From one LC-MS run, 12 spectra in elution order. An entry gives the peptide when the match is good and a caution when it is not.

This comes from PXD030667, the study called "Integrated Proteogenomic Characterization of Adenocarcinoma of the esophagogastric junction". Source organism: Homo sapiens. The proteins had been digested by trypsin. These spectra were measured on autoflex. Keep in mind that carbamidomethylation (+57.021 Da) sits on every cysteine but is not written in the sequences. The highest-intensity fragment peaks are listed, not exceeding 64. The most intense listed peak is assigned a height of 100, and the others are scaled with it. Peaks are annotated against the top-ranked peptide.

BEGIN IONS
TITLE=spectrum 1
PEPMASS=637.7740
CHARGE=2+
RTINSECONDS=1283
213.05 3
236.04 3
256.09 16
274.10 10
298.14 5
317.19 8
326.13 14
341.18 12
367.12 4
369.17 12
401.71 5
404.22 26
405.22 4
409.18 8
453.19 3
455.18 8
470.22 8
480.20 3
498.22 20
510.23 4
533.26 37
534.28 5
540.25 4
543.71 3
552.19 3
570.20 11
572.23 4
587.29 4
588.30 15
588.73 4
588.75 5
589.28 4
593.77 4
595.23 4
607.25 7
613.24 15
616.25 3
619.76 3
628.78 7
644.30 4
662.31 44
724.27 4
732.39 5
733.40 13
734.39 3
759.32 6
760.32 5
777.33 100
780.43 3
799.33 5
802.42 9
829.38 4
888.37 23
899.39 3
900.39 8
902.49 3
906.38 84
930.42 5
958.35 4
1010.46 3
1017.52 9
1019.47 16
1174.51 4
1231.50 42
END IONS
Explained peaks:
- 317.19: y3
- 404.22: y4
- 533.26: y5
- 662.31: y6
- 777.33: y7
- 906.38: y8
- 1019.47: y9
- 510.23: y9²⁺
- 256.09: b3
- 369.17: b4
- 498.22: b5
- 613.24: b6
- 958.35: b9
- 644.30: y6-H2O
- 759.32: y7-H2O
- 760.32: y7-NH3
- 888.37: y8-H2O
- 480.20: b5-H2O
- 595.23: b6-H2O
- 724.27: b7-H2O
- 341.18: a4
- 470.22: a5
- 628.78: precursor-H2O²⁺
- 298.14: int(S[Dehydrated]DL)
First choice: AS[Dehydrated]DLEDEESAAR 0.80 / ASD[Dehydrated]LEDEESAAR 0.10 / something else 0.10

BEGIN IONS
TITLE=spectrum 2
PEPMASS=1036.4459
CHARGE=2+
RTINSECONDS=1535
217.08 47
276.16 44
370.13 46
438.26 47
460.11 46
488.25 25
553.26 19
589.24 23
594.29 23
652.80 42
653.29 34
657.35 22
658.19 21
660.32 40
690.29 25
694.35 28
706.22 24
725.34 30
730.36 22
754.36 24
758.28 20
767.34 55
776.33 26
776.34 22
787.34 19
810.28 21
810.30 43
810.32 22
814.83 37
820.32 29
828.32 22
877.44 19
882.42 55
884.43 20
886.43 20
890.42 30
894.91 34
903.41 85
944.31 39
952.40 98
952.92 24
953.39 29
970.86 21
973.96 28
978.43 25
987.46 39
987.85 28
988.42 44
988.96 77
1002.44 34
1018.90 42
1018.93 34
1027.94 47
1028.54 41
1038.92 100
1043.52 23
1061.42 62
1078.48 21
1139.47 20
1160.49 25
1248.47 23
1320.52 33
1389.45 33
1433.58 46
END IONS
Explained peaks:
- 276.16: y2
- 660.32: y6
- 1061.42: y9
- 952.40: y17²⁺
- 553.26: b6
- 882.42: b9
- 903.41: y17-H3PO4²⁺
- 987.46: precursor-H3PO4²⁺
First choice: PAPEASSLEEPHS[Phospho]PETGEK 0.60 / something else 0.40

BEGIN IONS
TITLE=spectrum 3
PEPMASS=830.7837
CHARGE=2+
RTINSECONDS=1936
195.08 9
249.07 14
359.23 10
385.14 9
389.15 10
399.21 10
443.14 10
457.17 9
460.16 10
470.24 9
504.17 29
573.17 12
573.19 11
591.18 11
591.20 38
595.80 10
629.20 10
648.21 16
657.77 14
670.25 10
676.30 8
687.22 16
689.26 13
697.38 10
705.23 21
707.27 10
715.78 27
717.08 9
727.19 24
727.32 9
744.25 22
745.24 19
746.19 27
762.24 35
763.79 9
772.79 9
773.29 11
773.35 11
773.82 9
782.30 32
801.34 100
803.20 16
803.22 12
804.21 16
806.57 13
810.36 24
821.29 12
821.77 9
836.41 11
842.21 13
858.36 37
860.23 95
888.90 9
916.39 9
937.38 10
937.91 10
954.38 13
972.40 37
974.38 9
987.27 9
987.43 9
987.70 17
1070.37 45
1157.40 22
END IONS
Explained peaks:
- 249.07: y2
- 746.19: y7
- 803.22: y8
- 860.23: y9
- 1070.37: y11
- 1157.40: y12
- 389.15: b3
- 504.17: b4
- 591.20: b5
- 801.34: b7
- 858.36: b8
- 972.40: b10
- 591.18: y6-H3PO4
- 648.21: y7-H3PO4
- 705.23: y8-H3PO4
- 762.24: y9-H3PO4
- 842.21: y9-H2O
- 573.19: b5-H2O
- 670.25: b6-H2O
- 954.38: b10-H2O
- 773.35: a7
- 821.77: precursor-H2O²⁺
- 460.16: int(QEDS)
First choice: MQEDSPLGGGSS[Phospho]GEDD 0.60 / MQEDSPLGGGS[Phospho]SGEDD 0.40

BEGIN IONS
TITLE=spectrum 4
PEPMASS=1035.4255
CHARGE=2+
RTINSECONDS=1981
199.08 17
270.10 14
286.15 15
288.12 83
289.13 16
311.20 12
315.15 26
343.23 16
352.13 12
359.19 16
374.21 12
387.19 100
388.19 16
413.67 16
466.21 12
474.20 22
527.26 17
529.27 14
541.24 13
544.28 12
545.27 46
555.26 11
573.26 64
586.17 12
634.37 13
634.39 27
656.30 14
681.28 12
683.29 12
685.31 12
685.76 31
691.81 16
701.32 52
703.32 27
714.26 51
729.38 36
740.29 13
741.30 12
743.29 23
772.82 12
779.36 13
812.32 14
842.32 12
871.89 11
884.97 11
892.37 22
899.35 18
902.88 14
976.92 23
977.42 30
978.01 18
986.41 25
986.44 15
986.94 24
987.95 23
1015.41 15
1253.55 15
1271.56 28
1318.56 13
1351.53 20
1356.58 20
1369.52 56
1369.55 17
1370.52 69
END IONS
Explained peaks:
- 714.26: y6
- 1369.52: y11
- 842.32: y13²⁺
- 288.12: b3
- 387.19: b4
- 573.26: b5
- 701.32: b6
- 1356.58: b11
- 529.27: y5-H3PO4
- 779.36: y7-H3PO4
- 1271.56: y11-H3PO4
- 1351.53: y11-H2O
- 740.29: y12-H2O²⁺
- 270.10: b3-H2O
- 555.26: b5-H2O
- 359.19: a4
- 545.27: a5
- 986.44: precursor-H3PO4²⁺
- 541.24: int(WQPE)
- 743.29: int(PEEHYS)
- 986.94: precursor-H3PO4²⁺ isotope
- 1370.52: y11 isotope
First choice: SEAVWQPEEHYSSS[Phospho]PEK 0.30 / SEAVWQPEEHYSS[Phospho]SPEK 0.10 / something else 0.60

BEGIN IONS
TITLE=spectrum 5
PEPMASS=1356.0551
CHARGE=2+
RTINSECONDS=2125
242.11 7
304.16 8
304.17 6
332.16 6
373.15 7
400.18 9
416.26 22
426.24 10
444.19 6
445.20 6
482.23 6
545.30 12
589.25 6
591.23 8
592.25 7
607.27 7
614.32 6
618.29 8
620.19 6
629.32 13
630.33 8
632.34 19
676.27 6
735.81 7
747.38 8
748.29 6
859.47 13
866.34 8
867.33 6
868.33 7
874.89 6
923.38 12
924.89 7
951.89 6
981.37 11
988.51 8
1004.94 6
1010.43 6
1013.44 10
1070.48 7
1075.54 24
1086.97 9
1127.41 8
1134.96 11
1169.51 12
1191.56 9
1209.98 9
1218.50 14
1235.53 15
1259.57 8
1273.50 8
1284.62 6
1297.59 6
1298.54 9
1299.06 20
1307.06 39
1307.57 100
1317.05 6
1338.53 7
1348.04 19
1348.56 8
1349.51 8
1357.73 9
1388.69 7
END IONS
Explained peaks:
- 416.26: y4
- 545.30: y5
- 632.34: y6
- 859.47: y8
- 988.51: y9
- 1075.54: y10
- 923.38: y16²⁺
- 1169.51: y21²⁺
- 373.15: b4
- 444.19: b5
- 607.27: b6
- 614.32: y6-H2O
- 1259.57: y12-H3PO4
- 589.25: b6-H2O
- 676.27: b7-H2O
First choice: GSMPAYSGNNMDKS[Phospho]DSELNSEVAAR with an M+1 precursor 0.40 / GSMPAYS[Phospho]GN[Deamidated]NMDKSDSELNSEVAAR 0.25 / GSMPAYS[Phospho]GNN[Deamidated]MDKSDSELNSEVAAR 0.20 / something else 0.15

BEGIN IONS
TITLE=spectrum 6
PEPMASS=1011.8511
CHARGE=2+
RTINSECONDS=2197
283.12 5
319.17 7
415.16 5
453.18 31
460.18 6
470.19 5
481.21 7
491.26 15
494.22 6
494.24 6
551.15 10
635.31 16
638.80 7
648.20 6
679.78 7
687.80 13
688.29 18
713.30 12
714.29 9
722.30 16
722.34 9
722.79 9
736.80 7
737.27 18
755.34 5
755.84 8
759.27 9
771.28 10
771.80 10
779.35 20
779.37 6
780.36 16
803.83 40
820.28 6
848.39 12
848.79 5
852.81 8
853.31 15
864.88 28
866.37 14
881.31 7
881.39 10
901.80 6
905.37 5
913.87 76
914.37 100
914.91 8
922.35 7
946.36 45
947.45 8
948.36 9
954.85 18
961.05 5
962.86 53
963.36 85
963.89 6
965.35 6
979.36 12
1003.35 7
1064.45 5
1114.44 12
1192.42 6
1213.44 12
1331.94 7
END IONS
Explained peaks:
- 319.17: y3
- 491.26: y5
- 635.31: y7
- 722.34: y8
- 779.37: y9
- 946.36: y10
- 820.28: y15²⁺
- 901.80: y16²⁺
- 551.15: b4
- 648.20: b5
- 848.39: y10-H3PO4
- 947.45: y11-H3PO4
- 1114.44: y12-H3PO4
- 687.80: y14-H3PO4²⁺
- 771.28: y15-H3PO4²⁺
- 852.81: y16-H3PO4²⁺
- 453.18: b4-H3PO4
- 713.30: b6-H3PO4
- 979.36: b8-H3PO4
- 962.86: precursor-H3PO4²⁺
- 1003.35: precursor-NH3²⁺
- 853.31: y16-H3PO4²⁺ isotope
- 963.36: precursor-H3PO4²⁺ isotope
First choice: GYYS[Phospho]PYS[Phospho]VS[Phospho]GSGSTAGSR 0.85 / GYYS[Phospho]PYS[Phospho]VSGS[Phospho]GSTAGSR 0.10
Calculated monoisotopic mass: 2021.6846 Da | Precursor mass error: +1.5 ppm | Explained intensity: 41%

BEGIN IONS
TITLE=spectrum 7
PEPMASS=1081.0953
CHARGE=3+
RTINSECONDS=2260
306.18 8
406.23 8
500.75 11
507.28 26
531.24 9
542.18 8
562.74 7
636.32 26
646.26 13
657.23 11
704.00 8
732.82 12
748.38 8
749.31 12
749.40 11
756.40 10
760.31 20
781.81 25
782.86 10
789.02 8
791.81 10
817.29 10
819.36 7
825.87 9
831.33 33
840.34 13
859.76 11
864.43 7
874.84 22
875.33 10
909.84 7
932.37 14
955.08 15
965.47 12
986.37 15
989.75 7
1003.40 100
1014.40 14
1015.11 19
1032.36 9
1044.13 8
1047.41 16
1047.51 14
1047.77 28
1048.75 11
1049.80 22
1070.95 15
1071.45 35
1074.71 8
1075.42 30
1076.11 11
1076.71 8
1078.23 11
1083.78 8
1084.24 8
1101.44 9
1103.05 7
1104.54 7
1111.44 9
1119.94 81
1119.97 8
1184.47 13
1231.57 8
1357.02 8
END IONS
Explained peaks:
- 406.23: y4
- 507.28: y5
- 636.32: y6
- 749.40: y7
- 864.43: y8
- 965.47: y9
- 781.81: y14²⁺
- 831.33: y15²⁺
- 874.84: y16²⁺
- 932.37: y17²⁺
- 1119.94: y20²⁺
- 531.24: b5
- 646.26: b6
- 760.31: b7
- 875.33: b8
- 1003.40: b9
- 732.82: y14-H3PO4²⁺
- 825.87: y16-H3PO4²⁺
- 1070.95: y20-H3PO4²⁺
- 1111.44: y20-NH3²⁺
- 986.37: b9-NH3
- 1075.42: precursor-NH3³⁺
- 1071.45: y20-H3PO4²⁺ isotope
First choice: SVESQDNDQPDYDSVAS[Phospho]DEDTDLETTASK 0.95
Calculated monoisotopic mass: 3240.2627 Da | Precursor mass error: +0.4 ppm | Explained intensity: 56% | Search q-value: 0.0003

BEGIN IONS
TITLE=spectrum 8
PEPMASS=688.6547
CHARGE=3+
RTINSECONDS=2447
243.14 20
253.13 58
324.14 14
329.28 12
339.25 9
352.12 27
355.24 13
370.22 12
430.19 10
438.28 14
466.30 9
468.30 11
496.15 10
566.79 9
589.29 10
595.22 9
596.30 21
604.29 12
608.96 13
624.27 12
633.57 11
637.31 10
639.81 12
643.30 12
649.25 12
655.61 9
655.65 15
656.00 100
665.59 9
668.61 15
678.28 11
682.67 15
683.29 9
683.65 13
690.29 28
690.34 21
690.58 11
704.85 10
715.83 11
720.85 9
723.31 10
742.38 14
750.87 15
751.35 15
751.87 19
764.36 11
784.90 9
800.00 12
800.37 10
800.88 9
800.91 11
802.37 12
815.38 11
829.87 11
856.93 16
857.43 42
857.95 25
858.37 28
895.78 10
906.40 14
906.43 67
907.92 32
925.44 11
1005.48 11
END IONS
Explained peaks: none
First choice: unidentified

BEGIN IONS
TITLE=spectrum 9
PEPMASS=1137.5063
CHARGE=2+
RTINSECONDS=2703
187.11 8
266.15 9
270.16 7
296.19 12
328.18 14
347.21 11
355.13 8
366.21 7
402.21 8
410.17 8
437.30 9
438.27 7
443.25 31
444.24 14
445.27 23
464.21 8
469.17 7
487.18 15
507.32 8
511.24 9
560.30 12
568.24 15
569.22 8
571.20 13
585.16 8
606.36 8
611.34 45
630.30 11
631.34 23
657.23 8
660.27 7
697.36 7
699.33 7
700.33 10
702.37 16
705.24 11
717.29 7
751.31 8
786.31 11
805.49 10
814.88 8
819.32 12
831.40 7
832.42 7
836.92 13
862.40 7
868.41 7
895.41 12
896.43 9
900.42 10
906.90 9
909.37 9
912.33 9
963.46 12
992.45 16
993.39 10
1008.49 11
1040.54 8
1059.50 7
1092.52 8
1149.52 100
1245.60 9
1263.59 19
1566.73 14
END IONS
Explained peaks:
- 445.27: y4
- 560.30: y5
- 631.34: y6
- 702.37: y7
- 831.40: y8
- 1149.52: y11
- 328.18: b3
- 630.30: b6
- 912.33: b8
- 511.24: b5-H2O
- 699.33: b7-H3PO4
- 993.39: b9-H2O
- 700.33: b7-H3PO4 isotope
First choice: DVISNTS[Phospho]DVIGTCEAADVAQK with an M+1 precursor 0.65 / DVIS[Phospho]NTSDVIGTCEAADVAQK with an M+1 precursor 0.10 / DVISNT[Phospho]SDVIGTCEAADVAQK with an M+1 precursor 0.10

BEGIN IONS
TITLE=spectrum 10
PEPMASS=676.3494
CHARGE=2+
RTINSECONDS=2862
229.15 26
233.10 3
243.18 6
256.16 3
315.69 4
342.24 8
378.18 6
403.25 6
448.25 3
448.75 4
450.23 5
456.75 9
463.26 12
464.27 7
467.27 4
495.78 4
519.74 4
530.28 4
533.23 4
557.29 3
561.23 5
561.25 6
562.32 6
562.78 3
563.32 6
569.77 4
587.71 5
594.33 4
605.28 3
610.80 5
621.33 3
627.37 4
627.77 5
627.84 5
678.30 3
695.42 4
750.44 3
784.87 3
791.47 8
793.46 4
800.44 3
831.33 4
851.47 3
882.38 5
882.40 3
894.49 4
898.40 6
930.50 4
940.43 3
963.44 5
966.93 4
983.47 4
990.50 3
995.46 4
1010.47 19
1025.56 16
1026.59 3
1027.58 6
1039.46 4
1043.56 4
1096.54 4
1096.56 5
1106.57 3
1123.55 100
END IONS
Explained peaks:
- 229.15: y2
- 342.24: y3
- 791.47: y8
- 561.25: b5
- 378.18: b7²⁺
- 1010.47: b10
- 1123.55: b11
- 610.80: b12²⁺
- 463.26: b5-H3PO4
- 456.75: b10-H3PO4²⁺
- 1025.56: b11-H3PO4
- 627.37: precursor-H3PO4²⁺
- 450.23: int(PPPSA)
First choice: KPPGT[Phospho]PPPSALPL 0.55 / something else 0.45

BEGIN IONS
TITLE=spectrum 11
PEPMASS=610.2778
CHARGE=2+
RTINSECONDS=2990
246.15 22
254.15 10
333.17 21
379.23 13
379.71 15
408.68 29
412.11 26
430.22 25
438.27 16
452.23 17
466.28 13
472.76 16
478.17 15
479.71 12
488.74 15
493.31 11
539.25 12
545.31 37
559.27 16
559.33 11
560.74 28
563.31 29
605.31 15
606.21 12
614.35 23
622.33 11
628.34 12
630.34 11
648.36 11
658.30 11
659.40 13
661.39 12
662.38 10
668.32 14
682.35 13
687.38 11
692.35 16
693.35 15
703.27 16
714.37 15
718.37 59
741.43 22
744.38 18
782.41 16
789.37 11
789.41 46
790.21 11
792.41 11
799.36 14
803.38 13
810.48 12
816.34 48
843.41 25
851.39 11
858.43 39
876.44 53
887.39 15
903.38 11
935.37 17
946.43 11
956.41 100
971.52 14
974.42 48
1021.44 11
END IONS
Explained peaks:
- 246.15: y2
- 333.17: y3
- 614.35: y6
- 412.11: b3
- 606.21: b5
- 703.27: b6
- 816.34: b7
- 887.39: b8
- 974.42: b9
- 718.37: b7-H3PO4
- 789.41: b8-H3PO4
- 876.44: b9-H3PO4
- 956.41: b9-H2O
- 946.43: a9
- 379.23: int(PPLA)
- 563.31: int(PPPLAS)
First choice: TET[Phospho]PPPLASLN 0.70 / T[Phospho]ETPPPLASLN 0.25

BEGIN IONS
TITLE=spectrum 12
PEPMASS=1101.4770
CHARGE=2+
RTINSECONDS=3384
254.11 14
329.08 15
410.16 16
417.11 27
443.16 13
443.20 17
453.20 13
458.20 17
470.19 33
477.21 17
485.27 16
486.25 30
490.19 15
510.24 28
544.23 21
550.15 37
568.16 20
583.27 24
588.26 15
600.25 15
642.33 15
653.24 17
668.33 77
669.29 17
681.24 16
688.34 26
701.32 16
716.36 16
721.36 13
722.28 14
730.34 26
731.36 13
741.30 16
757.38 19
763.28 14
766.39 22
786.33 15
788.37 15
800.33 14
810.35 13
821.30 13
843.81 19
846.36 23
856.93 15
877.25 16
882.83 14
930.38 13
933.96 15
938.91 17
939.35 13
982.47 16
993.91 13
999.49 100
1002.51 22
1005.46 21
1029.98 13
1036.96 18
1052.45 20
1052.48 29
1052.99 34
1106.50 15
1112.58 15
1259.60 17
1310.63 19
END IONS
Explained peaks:
- 458.20: y4
- 668.33: y6
- 999.49: y9
- 1259.60: y11
- 681.24: b6
- 1310.63: y12-CH4SO
- 254.11: b3-H3PO4
- 470.19: b5-H3PO4
- 550.15: b5-H2O
- 583.27: b6-H3PO4
- 730.34: b7-H3PO4
- 1052.48: precursor-H3PO4²⁺
First choice: S[Phospho]PSTDIFDM[Oxidation]IPFSPISHQS 0.70 / SPS[Phospho]TDIFDM[Oxidation]IPFSPISHQS 0.25